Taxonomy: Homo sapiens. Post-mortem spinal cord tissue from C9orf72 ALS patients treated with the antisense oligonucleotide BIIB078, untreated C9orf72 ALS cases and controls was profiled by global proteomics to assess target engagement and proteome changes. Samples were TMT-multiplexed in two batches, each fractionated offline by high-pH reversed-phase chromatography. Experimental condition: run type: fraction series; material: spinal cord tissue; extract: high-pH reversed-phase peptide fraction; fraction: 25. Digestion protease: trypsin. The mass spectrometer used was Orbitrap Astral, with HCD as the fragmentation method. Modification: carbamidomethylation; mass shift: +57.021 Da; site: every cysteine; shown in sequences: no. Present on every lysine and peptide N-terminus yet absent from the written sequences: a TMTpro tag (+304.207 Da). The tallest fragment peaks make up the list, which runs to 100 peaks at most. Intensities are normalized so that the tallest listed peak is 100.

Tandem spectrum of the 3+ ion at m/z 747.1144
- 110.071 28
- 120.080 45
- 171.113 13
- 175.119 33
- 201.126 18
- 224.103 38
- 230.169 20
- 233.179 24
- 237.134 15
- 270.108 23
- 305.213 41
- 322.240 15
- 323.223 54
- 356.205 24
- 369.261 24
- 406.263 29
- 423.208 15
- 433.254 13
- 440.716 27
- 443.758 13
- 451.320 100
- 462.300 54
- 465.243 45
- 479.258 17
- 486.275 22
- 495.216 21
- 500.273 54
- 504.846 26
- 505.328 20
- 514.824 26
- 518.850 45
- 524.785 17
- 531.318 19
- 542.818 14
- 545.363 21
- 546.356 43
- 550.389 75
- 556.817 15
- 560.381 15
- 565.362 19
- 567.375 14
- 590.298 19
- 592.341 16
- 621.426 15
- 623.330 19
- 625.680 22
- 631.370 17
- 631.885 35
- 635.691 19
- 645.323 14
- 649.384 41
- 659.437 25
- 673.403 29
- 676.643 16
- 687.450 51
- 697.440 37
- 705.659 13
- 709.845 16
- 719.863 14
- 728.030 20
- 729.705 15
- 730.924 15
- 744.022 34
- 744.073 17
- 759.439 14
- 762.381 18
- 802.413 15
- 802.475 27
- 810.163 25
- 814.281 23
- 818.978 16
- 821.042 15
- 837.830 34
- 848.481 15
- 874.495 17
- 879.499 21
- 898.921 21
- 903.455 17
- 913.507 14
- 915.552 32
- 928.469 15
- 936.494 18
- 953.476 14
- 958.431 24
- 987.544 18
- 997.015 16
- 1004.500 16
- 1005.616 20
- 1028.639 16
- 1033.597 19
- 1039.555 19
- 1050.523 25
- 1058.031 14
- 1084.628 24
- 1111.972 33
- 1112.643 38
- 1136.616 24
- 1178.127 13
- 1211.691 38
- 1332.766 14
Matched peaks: 451.320 y1, 550.389 y2, 687.450 y3, 802.475 y4, 915.552 y5, 1028.639 y6, 514.824 y6^2, 406.263 b1, 505.328 b2, 649.384 b4, 1112.643 b9, 1211.691 b10, 631.370 b4-18, 1084.628 a9, 465.243 int. LDHV, 479.258 int. ILDH, 110.071 imm(H), 305.213 cleaved tag
Match: TVSGVN[Ammonia-loss]GPLVILDHVK [fair]
Measured neutral mass: 2238.321 Da